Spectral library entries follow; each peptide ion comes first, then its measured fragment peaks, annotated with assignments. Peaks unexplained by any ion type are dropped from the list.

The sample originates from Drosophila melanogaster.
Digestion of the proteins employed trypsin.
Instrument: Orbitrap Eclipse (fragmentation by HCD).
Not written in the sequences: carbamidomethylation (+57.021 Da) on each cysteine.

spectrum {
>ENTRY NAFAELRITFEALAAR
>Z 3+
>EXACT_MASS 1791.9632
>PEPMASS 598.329
m/z, norm. int. (%), annotation
157.133, 8, AL-CO internal
158.092, 36, a2
175.119, 15, y1
185.128, 8, AL internal
186.087, 19, b2
333.156, 12, b3
501.314, 15, y5
630.358, 8, y6
630.875, 27, y11 2+
695.396, 17, y12 2+
730.914, 65, y13 2+
777.420, 7, y7
804.448, 100, y14 2+
839.967, 8, y15 2+
878.470, 7, y8
991.553, 7, y9
}
Probability: 99%